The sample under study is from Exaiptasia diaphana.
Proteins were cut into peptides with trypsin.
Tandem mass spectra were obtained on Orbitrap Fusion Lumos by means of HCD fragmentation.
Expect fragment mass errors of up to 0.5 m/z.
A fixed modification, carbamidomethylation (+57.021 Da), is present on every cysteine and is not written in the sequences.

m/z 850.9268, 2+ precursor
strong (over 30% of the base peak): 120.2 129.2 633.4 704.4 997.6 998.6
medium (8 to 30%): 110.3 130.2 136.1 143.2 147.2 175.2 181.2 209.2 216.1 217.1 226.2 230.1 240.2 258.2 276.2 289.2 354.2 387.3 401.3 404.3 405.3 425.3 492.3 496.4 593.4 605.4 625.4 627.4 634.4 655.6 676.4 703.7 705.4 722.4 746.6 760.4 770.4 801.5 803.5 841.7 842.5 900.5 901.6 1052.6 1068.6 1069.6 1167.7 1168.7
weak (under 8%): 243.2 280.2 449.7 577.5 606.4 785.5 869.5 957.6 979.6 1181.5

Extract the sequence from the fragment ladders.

The 2+ precursor at m/z 850.9268 corresponds to a neutral mass of 1699.839 Da.

y ladder from the C-terminus, baseline water + proton = 19.018:
y1 147.2: +128.2 = K/Q
y2 276.2: +129.0 = E
y3 405.3: +129.1 = E
y4 492.3: +87.0 = S
y5 593.4: +101.1 = T
y7 803.5: +210.1 = perhaps L/I + P (order unknown)
y8 900.5: +97.0 = P
y9 997.6: +97.1 = P
y10 1068.6: +71.0 = A
Subtracting the last y ion from MH+: 632.2 = an unresolved gap

The b ions, taken from the N-terminus, build up from a proton (1.007):
b 354.2: +353.2 = an unresolved gap
b 425.3: +71.1 = A
b 496.4: +71.1 = A
b 633.4: +137.0 = H
b 704.4: +71.0 = A
b 801.5: +97.1 = P

That gives [353.2]AAHAPP[210.1]TSEE(K/Q); these steps do not settle the rest.

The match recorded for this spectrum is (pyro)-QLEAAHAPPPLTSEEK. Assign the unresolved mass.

353.2: (pyro)-QLE, 353.159 by calculation
210.1: PL, 210.137 by calculation
Peptide mass: 1699.842 Da (calculated).

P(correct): 99%
Fragment matches:
immonium H 110.3
y1-H2O 129.2
y1 147.2
y2-H2O 258.2
y2 276.2
b3 354.2
y3-H2O 387.3
b8++ 401.3
y3 405.3
b4 425.3
b9++ 449.7
y4 492.3
b5 496.4
y5 593.4
a6 605.4
b6 633.4
b6 isotope 634.4
a7 676.4
b7 704.4
b7 isotope 705.4
y7-H2O 785.5
b8 801.5
y7 803.5
y8 900.5
y8 isotope 901.6
y9-H2O 979.6
y9 997.6
y9 isotope 998.6
y10 1068.6
y10 isotope 1069.6
a12 1181.5